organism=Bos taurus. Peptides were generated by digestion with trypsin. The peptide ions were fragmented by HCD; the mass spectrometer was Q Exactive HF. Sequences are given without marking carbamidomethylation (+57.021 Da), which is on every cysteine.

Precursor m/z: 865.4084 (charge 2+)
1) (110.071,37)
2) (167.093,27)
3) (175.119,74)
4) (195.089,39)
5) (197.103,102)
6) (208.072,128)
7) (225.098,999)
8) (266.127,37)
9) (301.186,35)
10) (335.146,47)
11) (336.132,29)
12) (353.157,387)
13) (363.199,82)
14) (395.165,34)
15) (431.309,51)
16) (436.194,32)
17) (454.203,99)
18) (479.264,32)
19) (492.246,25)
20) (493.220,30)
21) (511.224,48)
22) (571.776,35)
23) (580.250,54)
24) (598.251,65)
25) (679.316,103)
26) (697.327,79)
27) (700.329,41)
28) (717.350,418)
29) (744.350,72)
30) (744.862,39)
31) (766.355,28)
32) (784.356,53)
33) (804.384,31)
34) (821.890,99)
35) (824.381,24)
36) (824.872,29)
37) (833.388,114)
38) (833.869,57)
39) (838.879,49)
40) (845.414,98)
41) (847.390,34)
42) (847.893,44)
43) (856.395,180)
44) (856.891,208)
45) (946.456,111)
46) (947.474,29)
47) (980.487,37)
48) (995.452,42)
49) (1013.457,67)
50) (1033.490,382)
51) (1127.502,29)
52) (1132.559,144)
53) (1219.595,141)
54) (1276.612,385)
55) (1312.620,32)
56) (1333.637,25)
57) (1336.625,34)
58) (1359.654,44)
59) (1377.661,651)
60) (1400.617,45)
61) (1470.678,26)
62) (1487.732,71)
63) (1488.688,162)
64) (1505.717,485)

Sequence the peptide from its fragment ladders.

In neutral form, the 2+ precursor at m/z 865.4084 has a mass of 1728.802 Da.

y series (read from the C-terminus; start 19.018, water plus a proton):
y1 175.119: +156.101 = R
y3 363.199: +188.080 = a gap that may be G + M, or S + T (this step gives no order)
y4 492.246: +129.047 = E
y6 717.350: +225.104 = a gap that may be P + Q (this step gives no order)
y7 845.414: +128.064 = Q
y8 946.456: +101.042 = T
y9 1033.490: +87.034 = S
y10 1132.559: +99.069 = V
y11 1219.595: +87.036 = S
y12 1276.612: +57.017 = G
y13 1377.661: +101.049 = T
y14 1505.717: +128.056 = Q
Interval from the last y ion to the full peptide (MH+): 224.09 = a gap that may be H + S (this step gives no order)

b ladder (N-terminus first), start = proton (1.007):
b2 225.098: +224.091 = a gap that may be H + S (this step gives no order)
b3 353.157: +128.059 = Q
b4 454.203: +101.046 = T
b5 511.224: +57.021 = G
b6 598.251: +87.027 = S
b7 697.327: +99.076 = V
b8 784.356: +87.029 = S
b10 1013.457: +229.101 = a gap that may be Q + T (this step gives no order)

Result: <gap 224.091>QTGSVSTQ<gap 225.104>E<gap 188.080>R, incomplete where a mass is shown.

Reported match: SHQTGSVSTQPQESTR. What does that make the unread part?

224.091 Da is SH, whose residues add up to 224.091.
225.104 Da is PQ, whose residues add up to 225.111.
188.080 Da is ST, whose residues add up to 188.080.
Whole peptide: calculated 1728.803 Da, measured 1728.802.

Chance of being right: 99%
Ion assignments: [(110.07, "imm H"), (175.12, "y1"), (197.10, "a2"), (225.10, "b2"), (266.13, "internal HQ"), (335.15, "b3-H2O"), (336.13, "b3-NH3"), (353.16, "b3"), (363.20, "y3"), (436.19, "b4-H2O"), (454.20, "b4"), (492.25, "y4"), (493.22, "b5-H2O"), (511.22, "b5"), (580.25, "b6-H2O"), (598.25, "b6"), (679.32, "b7-H2O"), (697.33, "b7"), (700.33, "y6-NH3"), (717.35, "y6"), (744.35, "y14-H2O++"), (744.86, "y14-NH3++"), (766.36, "b8-H2O"), (784.36, "b8"), (821.89, "y15++"), (845.41, "y7"), (856.40, "parent-H2O++"), (856.89, "parent-NH3++"), (946.46, "y8"), (995.45, "b10-H2O"), (1013.46, "b10"), (1033.49, "y9"), (1132.56, "y10"), (1219.60, "y11"), (1276.61, "y12"), (1359.65, "y13-H2O"), (1377.66, "y13"), (1487.73, "y14-H2O"), (1488.69, "y14-NH3"), (1505.72, "y14")]